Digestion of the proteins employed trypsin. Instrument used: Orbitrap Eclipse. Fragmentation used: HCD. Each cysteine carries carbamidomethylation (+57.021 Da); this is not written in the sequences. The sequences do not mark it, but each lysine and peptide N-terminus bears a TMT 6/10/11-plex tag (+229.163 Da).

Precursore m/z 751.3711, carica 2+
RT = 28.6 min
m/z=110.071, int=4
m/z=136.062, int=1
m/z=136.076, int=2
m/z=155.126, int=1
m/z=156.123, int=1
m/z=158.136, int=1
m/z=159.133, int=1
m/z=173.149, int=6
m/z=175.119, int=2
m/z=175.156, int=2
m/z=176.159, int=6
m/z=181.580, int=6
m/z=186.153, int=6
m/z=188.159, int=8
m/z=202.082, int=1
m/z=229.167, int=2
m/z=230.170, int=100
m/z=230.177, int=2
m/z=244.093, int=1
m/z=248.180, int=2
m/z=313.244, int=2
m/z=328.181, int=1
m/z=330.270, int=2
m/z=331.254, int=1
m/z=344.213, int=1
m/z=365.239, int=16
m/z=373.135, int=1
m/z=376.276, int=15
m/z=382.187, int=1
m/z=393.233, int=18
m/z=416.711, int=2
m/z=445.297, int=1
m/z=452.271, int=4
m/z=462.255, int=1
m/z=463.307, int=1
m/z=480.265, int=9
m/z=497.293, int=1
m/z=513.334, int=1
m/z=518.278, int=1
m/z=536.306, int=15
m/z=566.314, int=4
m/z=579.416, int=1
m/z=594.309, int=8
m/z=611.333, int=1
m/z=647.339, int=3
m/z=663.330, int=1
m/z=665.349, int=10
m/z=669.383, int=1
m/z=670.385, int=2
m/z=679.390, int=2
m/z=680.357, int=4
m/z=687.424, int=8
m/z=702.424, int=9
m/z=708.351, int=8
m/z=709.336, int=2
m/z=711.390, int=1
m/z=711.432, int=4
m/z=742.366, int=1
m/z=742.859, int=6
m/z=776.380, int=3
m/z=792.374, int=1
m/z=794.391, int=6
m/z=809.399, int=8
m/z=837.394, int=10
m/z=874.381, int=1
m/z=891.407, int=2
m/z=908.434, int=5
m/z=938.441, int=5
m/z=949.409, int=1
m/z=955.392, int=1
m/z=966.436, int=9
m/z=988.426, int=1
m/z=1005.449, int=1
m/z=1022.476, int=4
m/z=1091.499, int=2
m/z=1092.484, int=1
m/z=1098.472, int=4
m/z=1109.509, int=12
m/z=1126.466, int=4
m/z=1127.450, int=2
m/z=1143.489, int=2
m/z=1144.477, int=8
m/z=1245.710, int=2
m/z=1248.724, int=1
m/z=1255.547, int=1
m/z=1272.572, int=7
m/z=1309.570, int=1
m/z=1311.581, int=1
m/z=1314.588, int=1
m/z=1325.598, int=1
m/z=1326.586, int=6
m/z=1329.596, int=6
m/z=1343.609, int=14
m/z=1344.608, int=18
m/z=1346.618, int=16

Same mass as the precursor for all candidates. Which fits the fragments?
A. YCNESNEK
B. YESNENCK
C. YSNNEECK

C; YSNNEECK. The number of matched b and y ions is 4 for A, 6 for B and 14 for C.

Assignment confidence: secure
Peak labels: 136.076 (imm(Y)), 230.170 (intact tag), 365.239 (a1+), 373.135 (internal-NEE), 376.276 (y1+), 393.233 (b1+), 452.271 (a2+), 462.255 (b2-H2O+), 480.265 (b2+), 536.306 (y2+), 566.314 (a3+), 594.309 (b3+), 647.339 (y3-H2O+), 665.349 (y3+), 680.357 (a4+), 708.351 (b4+), 742.366 (p-H2O++), 742.859 (p-NH3++), 776.380 (y4-H2O+), 794.391 (y4+), 809.399 (a5+), 837.394 (b5+), 891.407 (y5-NH3+), 908.434 (y5+), 938.441 (a6+), 949.409 (b6-NH3+), 966.436 (b6+), 1005.449 (y6-NH3+), 1022.476 (y6+), 1091.499 (y7-H2O+), 1092.484 (y7-NH3+), 1098.472 (a7+), 1109.509 (y7+), 1126.466 (b7+)